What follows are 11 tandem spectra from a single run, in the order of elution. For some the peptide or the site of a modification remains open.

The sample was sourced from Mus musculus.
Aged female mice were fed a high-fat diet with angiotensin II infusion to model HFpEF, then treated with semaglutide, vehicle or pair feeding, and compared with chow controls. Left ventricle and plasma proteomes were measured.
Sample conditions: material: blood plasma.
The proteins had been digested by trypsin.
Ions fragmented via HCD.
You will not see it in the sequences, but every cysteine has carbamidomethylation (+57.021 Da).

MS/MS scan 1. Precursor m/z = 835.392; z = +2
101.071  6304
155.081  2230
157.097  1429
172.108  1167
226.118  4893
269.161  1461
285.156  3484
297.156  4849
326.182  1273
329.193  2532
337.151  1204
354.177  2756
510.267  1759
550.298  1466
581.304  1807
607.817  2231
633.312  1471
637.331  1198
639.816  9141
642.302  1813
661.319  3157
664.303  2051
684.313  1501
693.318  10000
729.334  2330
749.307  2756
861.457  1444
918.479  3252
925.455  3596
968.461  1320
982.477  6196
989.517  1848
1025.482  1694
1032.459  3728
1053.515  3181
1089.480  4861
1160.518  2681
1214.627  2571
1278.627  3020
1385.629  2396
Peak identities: y3 329.19; y6 749.31; y9 1032.46; y10 1089.48; y11 1160.52; y14 1385.63; y14(2+) 693.32; b2 157.10; b3 285.16; b6 510.27; b7 581.30; y14-H2O(2+) 684.31; int(PGA) 226.12; int(PGAA) 297.16; int(QPGA) 354.18; Imm-Q 101.07
Match: VGQPGAAGPVSPM[Dioxidation]CPGR (40%)

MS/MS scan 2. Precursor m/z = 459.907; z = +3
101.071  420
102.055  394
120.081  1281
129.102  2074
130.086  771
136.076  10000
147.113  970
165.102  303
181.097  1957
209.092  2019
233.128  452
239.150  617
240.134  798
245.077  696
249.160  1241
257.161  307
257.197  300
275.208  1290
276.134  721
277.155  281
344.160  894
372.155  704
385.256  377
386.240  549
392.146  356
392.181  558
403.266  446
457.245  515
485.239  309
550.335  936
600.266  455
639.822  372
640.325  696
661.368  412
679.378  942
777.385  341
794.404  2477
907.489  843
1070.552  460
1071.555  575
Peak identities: y1 147.11; y2 275.21; y3 403.27; y4 550.34; y5 679.38; y6 794.40; y7 907.49; y8 1070.55; y10(2+) 639.82; y1-H2O 129.10; y1-NH3 130.09; y2-H2O 257.20; y3-H2O 385.26; y3-NH3 386.24; y5-H2O 661.37; y6-NH3 777.39; int(Q[Ammonia-loss]P-CO) 181.10; int(Q[Ammonia-loss]P) 209.09; int(DE) 245.08; int(YL-CO) 249.16; int(QK) 257.16; int(FQ) 276.13; int(YL) 277.16; int(Q[Ammonia-loss]PY) 372.16; int(DEF) 392.15; int(YLD) 392.18; int(Q[Ammonia-loss]PYL) 485.24; Imm-Q 101.07; Imm-E 102.06; Imm-F 120.08; Imm-Y 136.08; y8 M+1 1071.56
Match: VQ[Ammonia-loss]PYLDEFQKK (75%)

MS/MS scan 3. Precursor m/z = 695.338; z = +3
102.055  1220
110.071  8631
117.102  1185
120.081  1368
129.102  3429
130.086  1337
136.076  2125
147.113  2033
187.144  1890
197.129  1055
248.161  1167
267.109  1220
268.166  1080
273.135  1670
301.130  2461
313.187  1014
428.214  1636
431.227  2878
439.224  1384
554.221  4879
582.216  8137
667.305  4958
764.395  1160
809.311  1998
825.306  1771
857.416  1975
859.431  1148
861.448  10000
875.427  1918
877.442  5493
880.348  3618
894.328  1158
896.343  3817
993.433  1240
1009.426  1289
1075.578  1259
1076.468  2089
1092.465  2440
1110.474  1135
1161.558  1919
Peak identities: none
Match: unknown

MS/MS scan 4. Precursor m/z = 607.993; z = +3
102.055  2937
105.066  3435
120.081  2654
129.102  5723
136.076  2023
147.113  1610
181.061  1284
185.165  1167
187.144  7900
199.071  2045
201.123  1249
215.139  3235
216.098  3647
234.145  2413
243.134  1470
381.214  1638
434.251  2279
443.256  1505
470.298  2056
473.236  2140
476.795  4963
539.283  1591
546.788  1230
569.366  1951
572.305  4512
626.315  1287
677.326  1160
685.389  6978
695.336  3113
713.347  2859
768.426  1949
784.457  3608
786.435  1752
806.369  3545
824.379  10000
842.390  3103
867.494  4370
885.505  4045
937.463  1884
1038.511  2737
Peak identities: none
Match: no confident match

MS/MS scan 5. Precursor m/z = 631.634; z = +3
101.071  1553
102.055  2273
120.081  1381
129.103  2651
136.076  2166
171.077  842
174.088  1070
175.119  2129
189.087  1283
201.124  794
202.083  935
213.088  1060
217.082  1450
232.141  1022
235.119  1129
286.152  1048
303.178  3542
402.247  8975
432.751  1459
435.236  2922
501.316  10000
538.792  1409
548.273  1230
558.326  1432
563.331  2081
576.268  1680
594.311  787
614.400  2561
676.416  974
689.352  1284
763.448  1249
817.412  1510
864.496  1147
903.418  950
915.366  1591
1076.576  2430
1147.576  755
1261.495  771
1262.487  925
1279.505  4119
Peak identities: y1 175.12; y2 232.14; y3 303.18; y4 402.25; y5 501.32; y6 614.40; y11 1147.58; b2 202.08; b11 1279.51; y3-NH3 286.15; b11-H2O 1261.50; b11-NH3 1262.49; a2 174.09; int(SE-CO) 189.09; int(SE) 217.08; int(PH) 235.12; Imm-E 102.06; Imm-F 120.08; Imm-Y 136.08
Match: NSYPHFYD[Dehydrated]GSEIVVAGR (45%); alternatively NSYPHFYDGS[Dehydrated]EIVVAGR (25%); alternatively NSYPHFYDGSE[Dehydrated]IVVAGR (15%)
These differ only in where the modification sits.
From protein: Inter-alpha-trypsin inhibitor heavy chain H3 (Itih3, Q61704)
Position in protein: 490-506

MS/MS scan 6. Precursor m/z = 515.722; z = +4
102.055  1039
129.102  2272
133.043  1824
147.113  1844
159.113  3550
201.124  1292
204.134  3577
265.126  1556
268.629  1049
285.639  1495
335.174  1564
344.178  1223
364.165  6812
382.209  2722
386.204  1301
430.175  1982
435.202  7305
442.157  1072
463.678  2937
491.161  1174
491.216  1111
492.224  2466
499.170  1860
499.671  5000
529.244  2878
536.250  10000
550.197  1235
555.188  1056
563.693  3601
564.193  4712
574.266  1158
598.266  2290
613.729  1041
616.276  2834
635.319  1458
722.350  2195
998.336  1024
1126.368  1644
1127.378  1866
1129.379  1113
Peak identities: y1 147.11; y2 204.13; y3 364.17; y4 435.20; y5 536.25; y5(2+) 268.63; y6 635.32; y7 722.35; b4 382.21; b5 529.24; b6 616.28; b10 1126.37; y1-H2O 129.10; b6-H2O 598.27; int(LS) 201.12; int(PNAM[Oxidation]) 430.18; Imm-E 102.06; Imm-C(cam) 133.04; b10 M+1 1127.38
Match: VPNAM[Oxidation]SVNDEVLSVTACGK, carrying an iron(III) ion in place of three protons (+52.911 Da) at an undetermined site (85%)
From protein: Murinoglobulin-1 (Mug1, P28665)
Position in protein: 235-253

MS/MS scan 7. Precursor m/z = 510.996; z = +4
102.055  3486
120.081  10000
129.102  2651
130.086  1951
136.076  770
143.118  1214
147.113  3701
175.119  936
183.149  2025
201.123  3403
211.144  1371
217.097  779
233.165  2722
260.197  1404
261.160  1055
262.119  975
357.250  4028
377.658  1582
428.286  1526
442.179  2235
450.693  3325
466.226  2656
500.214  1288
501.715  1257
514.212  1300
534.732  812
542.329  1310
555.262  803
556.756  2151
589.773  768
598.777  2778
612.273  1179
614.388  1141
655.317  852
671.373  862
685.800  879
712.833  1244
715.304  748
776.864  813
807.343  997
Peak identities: none
Match: no reliable match

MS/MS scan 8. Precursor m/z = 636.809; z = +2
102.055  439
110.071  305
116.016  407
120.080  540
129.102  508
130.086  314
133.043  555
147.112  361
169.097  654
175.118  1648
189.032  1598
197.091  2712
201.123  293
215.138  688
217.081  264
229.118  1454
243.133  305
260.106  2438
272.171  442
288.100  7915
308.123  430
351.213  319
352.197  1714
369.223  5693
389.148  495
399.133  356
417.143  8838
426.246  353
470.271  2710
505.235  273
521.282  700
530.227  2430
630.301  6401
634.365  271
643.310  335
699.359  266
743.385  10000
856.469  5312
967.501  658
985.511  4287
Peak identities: y1 175.12; y2 272.17; y3 369.22; y4 470.27; y5 630.30; y6 743.39; y7 856.47; y8 985.51; b1 189.03; b2 288.10; b3 417.14; b4 530.23; b5 643.31; y3-H2O 351.21; y3-NH3 352.20; y8-H2O 967.50; b3-H2O 399.13; a2 260.11; a3 389.15; int(VE-CO) 201.12; int(EI-CO) 215.14; int(VE) 229.12; int(EI) 243.13; Imm-E 102.06; Imm-C(cam) 133.04
Match: [Formyl]-CVEILCTPPR (90%)
From protein: Complement factor H (Cfh, P06909)
Position in protein: 205-214

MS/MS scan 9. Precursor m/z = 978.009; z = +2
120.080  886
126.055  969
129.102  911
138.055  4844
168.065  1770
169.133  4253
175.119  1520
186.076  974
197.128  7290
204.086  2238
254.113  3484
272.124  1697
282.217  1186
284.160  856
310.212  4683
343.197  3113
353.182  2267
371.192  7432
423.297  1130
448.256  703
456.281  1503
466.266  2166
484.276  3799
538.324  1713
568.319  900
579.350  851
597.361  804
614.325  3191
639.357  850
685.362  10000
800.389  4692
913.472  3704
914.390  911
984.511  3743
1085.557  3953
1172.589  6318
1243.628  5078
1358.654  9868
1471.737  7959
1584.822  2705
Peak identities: y1 175.12; y5 614.33; y6 685.36; y7 800.39; y8 913.47; y9 984.51; y10 1085.56; y11 1172.59; y12 1243.63; y13 1358.65; y14 1471.74; y15 1584.82; b3 272.12; b4 371.19; b5 484.28; b6 597.36; b3-H2O 254.11; b4-H2O 353.18; b5-H2O 466.27; b6-H2O 579.35; a4 343.20; a5 456.28; int(PV-CO) 169.13; int(PV) 197.13; int(SPV) 284.16; int(PVI) 310.21; int(PVII) 423.30; int(PVIID) 538.32
Match: SSPVIIDASTAIDAPS[Formyl]NLR (85%)
From protein: Fibronectin (Fn1, P11276)
Position in protein: 1982-2000

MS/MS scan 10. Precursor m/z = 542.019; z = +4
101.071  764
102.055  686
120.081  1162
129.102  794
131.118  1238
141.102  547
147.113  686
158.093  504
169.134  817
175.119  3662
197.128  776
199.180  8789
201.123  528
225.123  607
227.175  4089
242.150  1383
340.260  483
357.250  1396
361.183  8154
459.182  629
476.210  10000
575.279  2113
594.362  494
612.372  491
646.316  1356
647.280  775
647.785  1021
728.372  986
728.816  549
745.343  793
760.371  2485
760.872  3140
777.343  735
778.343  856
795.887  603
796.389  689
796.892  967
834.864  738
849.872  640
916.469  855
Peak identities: y1 175.12; y3 361.18; y4 476.21; y5 575.28; y6 646.32; y13(2+) 728.82; y14(2+) 777.34; b2 227.18; b3 340.26; b6 612.37; y1-NH3 158.09; y4-NH3 459.18; y14-CH4SO(2+) 745.34; b6-H2O 594.36; a2 199.18; int(PV-CO) 169.13; int(PV) 197.13; int(LQ) 242.15; Imm-Q 101.07; Imm-E 102.06
Match: IILQGSPVVQM[Oxidation]AEDAVDGER, carrying a sodium ion in place of a proton (+21.982 Da) at an undetermined site (35%)

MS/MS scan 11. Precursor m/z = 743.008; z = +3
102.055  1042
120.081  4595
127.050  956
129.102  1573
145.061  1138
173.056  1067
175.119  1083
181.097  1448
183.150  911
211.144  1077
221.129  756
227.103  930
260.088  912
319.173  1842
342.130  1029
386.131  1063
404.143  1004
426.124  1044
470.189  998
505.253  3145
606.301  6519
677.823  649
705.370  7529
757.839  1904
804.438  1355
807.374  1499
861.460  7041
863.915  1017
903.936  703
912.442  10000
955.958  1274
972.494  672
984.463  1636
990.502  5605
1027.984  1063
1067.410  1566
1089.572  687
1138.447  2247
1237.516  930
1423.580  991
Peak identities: y1 175.12; y3 319.17; y4 505.25; y5 606.30; y6 705.37; y7 804.44; y8 861.46; y9 990.50; y10 1089.57; y13(2+) 677.82; y14(2+) 757.84; y15(2+) 807.37; y16(2+) 863.92; y17(2+) 912.44; y18(2+) 955.96; y19(2+) 984.46; y20(2+) 1027.98; b2 173.06; b3 260.09; b5 404.14; b11 1067.41; b12 1138.45; b13 1237.52; b15 1423.58; y9-H2O 972.49; y17-NH3(2+) 903.94; b5-H2O 386.13; a2 145.06; int(PL-CO) 183.15; int(PL) 211.14; Imm-E 102.06
Match: GDSGSPLVCGDAVEGVVTWGSR with a sodium ion in place of a proton (+21.982 Da); the site is not settled (90%)
From protein: Complement factor D (Cfd, P03953)
Position in protein: 207-228